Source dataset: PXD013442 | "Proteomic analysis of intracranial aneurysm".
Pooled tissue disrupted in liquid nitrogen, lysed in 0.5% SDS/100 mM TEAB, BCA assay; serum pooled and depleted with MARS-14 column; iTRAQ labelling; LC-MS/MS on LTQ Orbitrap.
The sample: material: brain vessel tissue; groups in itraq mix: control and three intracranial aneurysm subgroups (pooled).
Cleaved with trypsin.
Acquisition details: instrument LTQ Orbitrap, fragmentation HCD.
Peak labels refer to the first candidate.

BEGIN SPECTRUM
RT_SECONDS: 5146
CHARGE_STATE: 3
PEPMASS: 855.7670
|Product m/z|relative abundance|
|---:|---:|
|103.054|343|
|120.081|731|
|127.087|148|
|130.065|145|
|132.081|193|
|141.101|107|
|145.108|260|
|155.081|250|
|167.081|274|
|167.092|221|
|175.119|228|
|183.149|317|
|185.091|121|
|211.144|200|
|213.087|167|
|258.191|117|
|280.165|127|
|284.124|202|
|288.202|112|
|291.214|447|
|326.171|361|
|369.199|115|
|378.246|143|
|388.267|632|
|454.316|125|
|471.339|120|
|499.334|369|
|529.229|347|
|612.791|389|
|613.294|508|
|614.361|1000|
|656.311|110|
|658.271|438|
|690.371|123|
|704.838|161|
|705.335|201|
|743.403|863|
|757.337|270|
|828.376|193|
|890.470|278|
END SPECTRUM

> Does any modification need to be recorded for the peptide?
Yes, the peptide carries an iTRAQ 4-plex tag on the N-terminus, carbamidomethylation on C19 and carbamidomethylation on H20.

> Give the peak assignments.
175.119 [y1 +R]; 369.199 [y2 +H(+57.02)]; 529.229 [y3 +C(+57.02)]; 658.271 [y4 +E]; 757.337 [y5 +V]; 828.376 [y6 +A]; 612.791 [y10^2]; 656.311 [y11^2 +S]; 704.838 [y12^2 +P]; 258.191 [b1 +(+144.10)-L]; 499.334 [b3 +LQ]; 614.361 [b4 +D]; 743.403 [b5 +E]; 890.470 [b6 +F]; 471.339 [a3]; 127.087 [PG-28 internal]; 155.081 [PG internal]; 167.081 [PS-18 internal]; 183.149 [IP-28 internal]; 185.091 [PS internal]; 211.144 [IP internal]; 326.171 [PLD internal]; 120.081 [immonium F]; 145.108 [intact tag]; 613.294 [y10^2 iso1]; 705.335 [y12^2 iso1]

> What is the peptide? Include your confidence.
(+144.10)-LLQDEFPGIPSPLDAAVEC(+57.02)H(+57.02)R
Confidence: fairly high, 90%

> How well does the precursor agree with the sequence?
The calculated m/z equals 855.7678; accordingly, the error equals -0.9 ppm.

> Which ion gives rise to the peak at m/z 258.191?
The identity of the m/z 258.191 peak is b1: the first residue (L), charge 1+.

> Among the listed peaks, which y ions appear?
y1, y2, y3, y4, y5, y6, y10, y11 and y12.

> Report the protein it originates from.
Hemopexin (HPX, P02790), residues 131 to 151.